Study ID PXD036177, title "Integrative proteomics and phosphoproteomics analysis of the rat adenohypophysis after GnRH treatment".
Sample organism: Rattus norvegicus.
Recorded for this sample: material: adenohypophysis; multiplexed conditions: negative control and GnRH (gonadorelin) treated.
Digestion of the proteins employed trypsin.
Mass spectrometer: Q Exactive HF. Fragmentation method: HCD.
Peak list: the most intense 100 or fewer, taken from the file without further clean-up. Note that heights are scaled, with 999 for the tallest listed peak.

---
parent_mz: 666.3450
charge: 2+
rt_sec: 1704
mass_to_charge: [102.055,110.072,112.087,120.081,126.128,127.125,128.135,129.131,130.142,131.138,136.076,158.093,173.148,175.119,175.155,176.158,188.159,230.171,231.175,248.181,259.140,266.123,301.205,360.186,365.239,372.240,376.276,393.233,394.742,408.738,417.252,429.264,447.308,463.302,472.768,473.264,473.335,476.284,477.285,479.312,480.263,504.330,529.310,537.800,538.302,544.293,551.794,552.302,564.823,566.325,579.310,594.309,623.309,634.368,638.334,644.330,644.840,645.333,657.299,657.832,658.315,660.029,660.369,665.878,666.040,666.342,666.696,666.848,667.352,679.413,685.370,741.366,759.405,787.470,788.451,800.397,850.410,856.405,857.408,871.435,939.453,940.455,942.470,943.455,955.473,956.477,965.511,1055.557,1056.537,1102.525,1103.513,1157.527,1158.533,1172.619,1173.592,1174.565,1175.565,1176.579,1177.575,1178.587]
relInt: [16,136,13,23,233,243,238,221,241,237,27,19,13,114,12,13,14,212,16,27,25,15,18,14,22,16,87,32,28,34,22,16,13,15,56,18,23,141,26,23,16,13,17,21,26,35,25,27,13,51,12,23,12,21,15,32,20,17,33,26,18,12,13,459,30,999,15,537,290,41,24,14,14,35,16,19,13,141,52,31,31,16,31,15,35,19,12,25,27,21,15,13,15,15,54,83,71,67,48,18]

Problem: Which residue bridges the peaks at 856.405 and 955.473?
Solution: A gap of 99.068 fits valine (V), residue mass 99.068.

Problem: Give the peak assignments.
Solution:
- y_1, 175.119
- y_4, 476.284
- y_8, 939.453
- b_1, 393.233
- b_2, 480.263
- b_3, 594.309
- b_5, 856.405
- b_6, 955.473
- y_1-NH3, 158.093
- y_2-NH3, 259.140
- y_3-NH3, 360.186
- a_1, 365.239
- p-NH3^2, 657.832
- p^2, 666.342
- imm R-NH3, 112.087
- imm F, 120.081
- imm Y, 136.076
- tag ion, 230.171
- reporter, 126.128
- reporter, 127.125
- reporter, 128.135
- reporter, 129.131
- reporter, 130.142
- reporter, 131.138
- tag ion 13C, 231.175
- y_4 13C, 477.285
- p^2 13C, 666.848
- p^2 13C2, 667.352
- b_5 13C, 857.408
- y_8 13C, 940.455
- b_6 13C, 956.477

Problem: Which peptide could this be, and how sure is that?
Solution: (tmt)-YSNFDVTTR
Estimated confidence: 0.99
Other candidates: none close

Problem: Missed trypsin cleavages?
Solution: No.

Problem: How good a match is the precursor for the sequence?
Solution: That is an error of +2.6 ppm, since the calculated m/z is 666.3433.

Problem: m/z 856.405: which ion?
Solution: m/z 856.405 is labelled b_5, which refers to the first 5 residues (YSNFD), charge 1+.

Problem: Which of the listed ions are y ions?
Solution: y1, y4 and y8.